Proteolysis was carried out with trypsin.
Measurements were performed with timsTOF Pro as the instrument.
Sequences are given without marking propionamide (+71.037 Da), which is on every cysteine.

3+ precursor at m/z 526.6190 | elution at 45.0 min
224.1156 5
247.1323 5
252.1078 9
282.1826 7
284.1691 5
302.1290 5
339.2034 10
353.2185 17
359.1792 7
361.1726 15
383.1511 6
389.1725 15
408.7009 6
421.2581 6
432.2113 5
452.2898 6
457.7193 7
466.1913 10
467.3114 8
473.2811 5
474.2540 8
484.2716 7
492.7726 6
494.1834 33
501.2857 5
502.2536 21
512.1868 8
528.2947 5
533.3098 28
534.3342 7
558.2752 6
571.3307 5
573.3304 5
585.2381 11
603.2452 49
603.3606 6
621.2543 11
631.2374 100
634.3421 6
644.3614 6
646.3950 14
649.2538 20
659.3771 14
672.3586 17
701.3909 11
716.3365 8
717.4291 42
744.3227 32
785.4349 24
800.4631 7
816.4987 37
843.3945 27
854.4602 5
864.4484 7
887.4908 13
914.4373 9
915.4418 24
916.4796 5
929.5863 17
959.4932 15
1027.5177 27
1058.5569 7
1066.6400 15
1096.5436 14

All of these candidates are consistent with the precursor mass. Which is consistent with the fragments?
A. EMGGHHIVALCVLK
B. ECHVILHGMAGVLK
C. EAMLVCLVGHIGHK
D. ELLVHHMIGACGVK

Answer A: EMGGHHIVALCVLK.

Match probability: 99%
Fragment ions: 252.11 GGH internal | 383.15 MGGH internal | 457.72 b9-H2O²⁺ | 494.18 b5-H2O | 512.19 b5 | 533.31 y4 | 621.25 a6 | 631.24 b6-H2O | 646.40 y5 | 649.25 b6 | 659.38 y12²⁺ | 717.43 y6 | 744.32 b7-H2O | 816.50 y7 | 843.39 b8-H2O | 914.44 b9-H2O | 929.59 y8 | 1027.52 b10-H2O | 1066.64 y9